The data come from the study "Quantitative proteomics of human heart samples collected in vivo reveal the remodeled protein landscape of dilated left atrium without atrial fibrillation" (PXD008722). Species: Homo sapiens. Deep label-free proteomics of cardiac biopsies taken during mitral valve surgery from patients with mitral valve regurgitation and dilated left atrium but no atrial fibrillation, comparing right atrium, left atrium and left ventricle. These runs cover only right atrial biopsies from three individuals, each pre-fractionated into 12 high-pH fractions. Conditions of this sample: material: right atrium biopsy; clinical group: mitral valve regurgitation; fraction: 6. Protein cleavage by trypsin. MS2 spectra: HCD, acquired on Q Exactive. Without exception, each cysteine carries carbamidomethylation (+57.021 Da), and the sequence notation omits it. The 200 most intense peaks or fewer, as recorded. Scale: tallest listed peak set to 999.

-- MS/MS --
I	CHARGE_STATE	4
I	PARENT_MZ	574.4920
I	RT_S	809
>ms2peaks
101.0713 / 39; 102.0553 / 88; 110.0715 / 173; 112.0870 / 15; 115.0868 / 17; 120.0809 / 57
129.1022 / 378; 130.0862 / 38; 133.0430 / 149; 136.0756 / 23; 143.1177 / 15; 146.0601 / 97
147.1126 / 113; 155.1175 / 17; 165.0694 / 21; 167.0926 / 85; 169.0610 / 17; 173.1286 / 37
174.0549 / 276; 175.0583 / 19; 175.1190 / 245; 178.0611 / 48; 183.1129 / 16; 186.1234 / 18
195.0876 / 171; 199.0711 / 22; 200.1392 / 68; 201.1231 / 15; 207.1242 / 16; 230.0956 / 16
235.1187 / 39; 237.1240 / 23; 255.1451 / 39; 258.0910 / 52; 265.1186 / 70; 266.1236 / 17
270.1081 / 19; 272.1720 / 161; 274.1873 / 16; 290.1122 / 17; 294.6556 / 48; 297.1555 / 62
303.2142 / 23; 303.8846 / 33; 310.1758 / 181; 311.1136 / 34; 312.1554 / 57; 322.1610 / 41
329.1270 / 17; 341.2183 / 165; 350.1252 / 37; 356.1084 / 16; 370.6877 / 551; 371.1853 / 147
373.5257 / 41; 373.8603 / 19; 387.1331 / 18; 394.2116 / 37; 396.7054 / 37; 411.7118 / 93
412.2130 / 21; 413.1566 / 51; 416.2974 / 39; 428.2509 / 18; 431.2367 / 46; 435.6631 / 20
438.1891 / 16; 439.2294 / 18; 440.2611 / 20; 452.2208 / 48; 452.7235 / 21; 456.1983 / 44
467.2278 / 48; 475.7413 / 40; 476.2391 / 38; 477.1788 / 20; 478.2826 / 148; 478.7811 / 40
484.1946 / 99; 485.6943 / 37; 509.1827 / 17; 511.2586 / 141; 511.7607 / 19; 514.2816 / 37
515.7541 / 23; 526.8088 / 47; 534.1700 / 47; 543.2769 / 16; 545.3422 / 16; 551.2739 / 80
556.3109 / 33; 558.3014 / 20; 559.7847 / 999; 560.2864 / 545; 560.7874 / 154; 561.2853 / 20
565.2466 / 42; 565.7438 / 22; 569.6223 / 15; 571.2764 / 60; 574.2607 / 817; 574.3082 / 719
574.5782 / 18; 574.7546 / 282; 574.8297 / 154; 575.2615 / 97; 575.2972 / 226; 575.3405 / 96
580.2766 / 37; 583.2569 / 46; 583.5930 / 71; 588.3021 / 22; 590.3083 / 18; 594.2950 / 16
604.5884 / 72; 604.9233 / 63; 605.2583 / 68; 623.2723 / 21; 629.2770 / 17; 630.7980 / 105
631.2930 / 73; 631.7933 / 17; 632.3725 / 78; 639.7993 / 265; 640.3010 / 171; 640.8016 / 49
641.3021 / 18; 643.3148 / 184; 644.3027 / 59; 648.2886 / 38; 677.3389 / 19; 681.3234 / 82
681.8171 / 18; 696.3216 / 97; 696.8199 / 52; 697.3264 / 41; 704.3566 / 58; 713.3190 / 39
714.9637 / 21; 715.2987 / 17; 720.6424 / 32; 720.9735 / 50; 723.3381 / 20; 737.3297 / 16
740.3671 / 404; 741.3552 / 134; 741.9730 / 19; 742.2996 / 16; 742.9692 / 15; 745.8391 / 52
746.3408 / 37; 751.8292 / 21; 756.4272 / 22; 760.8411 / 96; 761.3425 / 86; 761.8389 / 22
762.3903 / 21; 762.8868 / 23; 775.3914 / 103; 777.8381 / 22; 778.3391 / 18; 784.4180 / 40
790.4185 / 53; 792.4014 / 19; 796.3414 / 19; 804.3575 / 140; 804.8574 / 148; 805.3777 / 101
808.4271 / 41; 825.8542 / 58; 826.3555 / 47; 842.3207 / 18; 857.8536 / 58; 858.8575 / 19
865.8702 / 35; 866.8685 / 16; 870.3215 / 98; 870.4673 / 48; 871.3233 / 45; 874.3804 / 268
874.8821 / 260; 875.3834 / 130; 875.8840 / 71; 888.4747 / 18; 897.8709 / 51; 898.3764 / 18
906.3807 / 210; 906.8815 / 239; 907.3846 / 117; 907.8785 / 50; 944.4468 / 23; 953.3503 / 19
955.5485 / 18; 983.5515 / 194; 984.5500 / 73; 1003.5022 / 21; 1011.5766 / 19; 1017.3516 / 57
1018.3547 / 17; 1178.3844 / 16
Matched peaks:
101.0713  Imm-Q
102.0553  Imm-E
110.0715  Imm-H
112.0870  Imm-R-17
133.0430  Imm-C(cam)
175.1190  y1
290.1122  b2
294.6556  y4(2+)
297.1555  internal PAQ
329.1270  b3-18
373.5257  y9(3+)
373.8603  y9(3+)+i
387.1331  internal PCE
411.7118  y6(2+)
412.2130  y6(2+)+i
413.1566  internal W(+31.99)GH
435.6631  b7(2+)
456.1983  a4
467.2278  y7-17(2+)
475.7413  y7(2+)
476.2391  y7(2+)+i
484.1946  b4
509.1827  b8(2+)
511.2586  y8(2+)
511.7607  y8(2+)+i
534.1700  internal PCEM(+15.99)
551.2739  y9-17(2+)
559.7847  y9(2+)
560.2864  y9(2+)+i
560.7874  y9(2+)+2i
561.2853  y9(2+)+3i
571.2764  y4-17
588.3021  y4
604.5884  y14(3+)
604.9233  y14(3+)+i
605.2583  y14(3+)+2i
639.7993  y10(2+)
640.3010  y10(2+)+i
640.8016  y10(2+)+2i
641.3021  y10(2+)+3i
681.3234  y11-64(2+)
713.3190  y11(2+)
741.9730  y17(3+)
745.8391  y12-64(2+)
746.3408  y12-64(2+)+i
777.8381  y12(2+)
778.3391  y12(2+)+i
825.8542  y13-64(2+)
826.3555  y13-64(2+)+i
842.3207  a7
857.8536  y13(2+)
870.3215  b7
871.3233  b7+i
874.3804  y14-64(2+)
874.8821  y14-64(2+)+i
875.3834  y14-64(2+)+2i
875.8840  y14-64(2+)+3i
897.8709  y14-17(2+)
898.3764  y14-17(2+)+i
906.3807  y14(2+)
906.8815  y14(2+)+i
907.3846  y14(2+)+2i
907.8785  y14(2+)+3i
953.3503  b8-64
1017.3516  b8
1018.3547  b8+i
First choice: AW(+31.99)GHPCEM(+15.99)CPAQPHPCRR [probable, 85%]
Modifications: dioxidation on W2 and oxidation on M8; Formula: C93H139N33O28S4; Precursor error: +1.7 ppm; Intensity explained: 39%; Cleavages seen: 13 of 17; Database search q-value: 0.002; Protein match: Fibrillin-1 (FBN1, P35555); Organism: Homo sapiens; Precursor neutral mass: 2293.939 Da; Order not shown by the fragments: G3-H4, P13-H14, P15-R17